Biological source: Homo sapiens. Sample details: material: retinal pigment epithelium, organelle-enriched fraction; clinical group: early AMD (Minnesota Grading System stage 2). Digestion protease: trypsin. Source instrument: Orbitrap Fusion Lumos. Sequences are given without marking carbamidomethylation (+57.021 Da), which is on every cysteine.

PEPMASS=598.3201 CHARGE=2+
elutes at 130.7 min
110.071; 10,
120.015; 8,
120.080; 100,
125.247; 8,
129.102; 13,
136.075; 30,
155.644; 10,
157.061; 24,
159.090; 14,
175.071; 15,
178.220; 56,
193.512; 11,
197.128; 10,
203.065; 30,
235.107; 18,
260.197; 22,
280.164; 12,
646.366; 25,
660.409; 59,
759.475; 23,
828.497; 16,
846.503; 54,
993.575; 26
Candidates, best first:
  SDFSVWTILK (secure)
Elemental formula: C57H86N12O16
Calculated monoisotopic mass: 1194.6285 Da
Backbone bonds with an ion: 5 of 9
Labelled peaks:
120.080  immonium F
129.102  y1-H2O
159.090  immonium W
175.071  a2
203.065  b2
235.107  FS internal
260.197  y2
660.409  y5
759.475  y6
828.497  y7-H2O
846.503  y7
993.575  y8